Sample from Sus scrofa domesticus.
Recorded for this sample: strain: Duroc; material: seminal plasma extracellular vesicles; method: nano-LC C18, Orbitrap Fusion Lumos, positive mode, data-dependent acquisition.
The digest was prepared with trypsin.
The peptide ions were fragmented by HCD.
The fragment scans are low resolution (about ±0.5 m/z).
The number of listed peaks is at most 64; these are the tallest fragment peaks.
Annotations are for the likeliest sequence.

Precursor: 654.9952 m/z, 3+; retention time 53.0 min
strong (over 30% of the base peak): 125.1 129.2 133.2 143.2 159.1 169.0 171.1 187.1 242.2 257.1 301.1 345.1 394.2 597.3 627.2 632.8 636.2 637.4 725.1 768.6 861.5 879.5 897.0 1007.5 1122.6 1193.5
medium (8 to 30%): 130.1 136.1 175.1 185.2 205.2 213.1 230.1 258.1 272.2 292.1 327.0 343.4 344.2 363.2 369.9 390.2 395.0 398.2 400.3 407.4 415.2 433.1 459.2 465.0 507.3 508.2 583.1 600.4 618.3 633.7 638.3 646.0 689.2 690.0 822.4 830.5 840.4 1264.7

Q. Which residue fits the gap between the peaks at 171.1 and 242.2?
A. Taking the difference yields 71.1, in agreement with alanine (A), residue mass 71.0.

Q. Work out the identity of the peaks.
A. {"a2": 143.2, "Imm-W": 159.1, "b2": 171.1, "y1": 175.1, "b3": 242.2, "y10 2+": 597.3, "y11 2+": 632.8, "y12 2+": 689.2, "y13 2+": 725.1, "y14 2+": 768.6, "y6": 822.4, "y15 2+": 861.5, "y7": 879.5, "y16 2+": 897.0, "y8": 1007.5, "y9": 1122.6, "y10": 1193.5, "y11": 1264.7}

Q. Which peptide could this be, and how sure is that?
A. VAAWSALAADQGDFEKQR - secure, 99%

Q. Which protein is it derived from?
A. Epidermal growth factor receptor kinase substrate 8 (EPS8, A0A4X1V8B5), residues 249 to 266 (not unique: other genes encoding it, 1).

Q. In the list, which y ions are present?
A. y1, y6, y7, y8, y9, y10, y11, y12, y13, y14, y15 and y16.

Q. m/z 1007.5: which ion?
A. The peak at m/z 1007.5 is y8: the last 8 residues (QGDFEKQR), charge 1+.